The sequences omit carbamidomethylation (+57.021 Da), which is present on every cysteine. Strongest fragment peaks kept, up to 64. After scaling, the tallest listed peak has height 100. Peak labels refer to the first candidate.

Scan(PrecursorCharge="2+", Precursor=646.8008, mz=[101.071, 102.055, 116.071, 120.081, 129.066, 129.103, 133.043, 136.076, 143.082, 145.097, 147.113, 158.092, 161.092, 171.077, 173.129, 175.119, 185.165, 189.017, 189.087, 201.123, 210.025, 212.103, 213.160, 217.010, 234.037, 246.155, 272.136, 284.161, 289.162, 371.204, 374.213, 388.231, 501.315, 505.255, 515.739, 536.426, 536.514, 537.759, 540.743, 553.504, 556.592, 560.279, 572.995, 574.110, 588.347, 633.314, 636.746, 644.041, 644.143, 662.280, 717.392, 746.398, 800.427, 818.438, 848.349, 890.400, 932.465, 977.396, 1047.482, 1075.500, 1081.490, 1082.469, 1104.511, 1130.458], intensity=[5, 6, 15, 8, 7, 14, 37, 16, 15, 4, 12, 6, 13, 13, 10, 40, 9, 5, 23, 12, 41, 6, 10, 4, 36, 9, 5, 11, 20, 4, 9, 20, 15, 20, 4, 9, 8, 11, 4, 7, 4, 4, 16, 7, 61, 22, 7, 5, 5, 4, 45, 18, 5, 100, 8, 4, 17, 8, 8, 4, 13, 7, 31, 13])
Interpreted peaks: 175.119 = y_1 +R, 246.155 = y_2 +A, 374.213 = y_3 +Q, 505.255 = y_4 +M, 633.314 = y_5 +Q, 746.398 = y_6 +L, 932.465 = y_8 +GT(+27.99), 1047.482 = y_9 +D, 1104.511 = y_10 +G, 189.087 = b_2 +ST, 158.092 = y_1-17, 515.739 = y_9-17^2, 171.077 = b_2-18, 161.092 = a_2, 101.071 = imm. Q
Peptide call: STGDGT(+27.99)LQMQAR - high, 90%
Theoretical neutral mass: 1291.5827 Da; Error: +3.4 ppm; Intensity explained: 25%; Backbone bonds with an ion: 9 of 11; Protein: Acetyl-CoA carboxylase, putative (Tb08.10K10.720, Q57YR7); Residues: 921-932; Measured neutral mass: 1291.587 Da; Order not shown by the fragments: S1-T2, G5-T6

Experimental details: The sample was obtained from Trypanosoma brucei. Sample details: material: cells; time: bloodstream form. Peptides were produced with trypsin as the protease. The peptides were measured on Q Exactive. Where isotope peaks gave a fragment's charge, it was converted to its singly charged m/z.